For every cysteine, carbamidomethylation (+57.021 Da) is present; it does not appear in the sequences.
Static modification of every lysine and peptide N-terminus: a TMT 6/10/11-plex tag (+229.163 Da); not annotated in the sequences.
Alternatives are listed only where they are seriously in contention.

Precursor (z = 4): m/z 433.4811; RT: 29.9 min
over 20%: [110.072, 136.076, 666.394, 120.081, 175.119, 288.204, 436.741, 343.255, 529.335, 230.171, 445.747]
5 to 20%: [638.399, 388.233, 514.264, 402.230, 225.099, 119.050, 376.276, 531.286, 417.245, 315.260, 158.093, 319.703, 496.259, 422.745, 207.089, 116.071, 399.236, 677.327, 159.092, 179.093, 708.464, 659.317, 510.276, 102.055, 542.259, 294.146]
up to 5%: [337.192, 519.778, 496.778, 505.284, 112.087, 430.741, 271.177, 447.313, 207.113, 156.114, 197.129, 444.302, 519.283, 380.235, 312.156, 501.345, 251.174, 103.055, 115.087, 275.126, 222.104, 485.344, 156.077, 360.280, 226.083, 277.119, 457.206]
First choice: IWHHSFYNELR, probability 0.99
Mods: only the fixed ones | Chemical formula: C79[13C]4H116N21[15N]O19 | Theoretical neutral mass: 1729.8892 Da | Backbone bonds with an ion: 10 of 10 | Residues the ladder does not order: none
Ion assignments:
E immonium	102.055
H immonium	110.072
R-NH3 immonium	112.087
F immonium	120.081
Y immonium	136.076
y1-NH3	158.093
W immonium	159.092
y1	175.119
HS-H2O internal	207.089
HS internal	225.099
cleaved tag	230.171
y2-NH3	271.177
HH internal	275.126
y2	288.204
a1	315.260
b1	343.255
y3-H2O	399.236
b4++	402.230
y3	417.245
b5-H2O++	436.741
b5++	445.747
a2	501.345
b6-H2O++	510.276
y4-NH3	514.264
b6++	519.283
b2	529.335
y4	531.286
a3	638.399
b3	666.394
y5-NH3	677.327

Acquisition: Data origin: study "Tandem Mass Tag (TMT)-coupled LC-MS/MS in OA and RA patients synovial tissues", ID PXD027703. The biological source of the sample is Homo sapiens. Conditions of this sample: run type: fraction series; material: synovial tissue; mixed groups: rheumatoid arthritis pools and osteoarthritis pools; extract: high pH reversed-phase peptide fraction. The proteins had been digested by trypsin. Mass spectrometer: Q Exactive. Fragmentation method: HCD.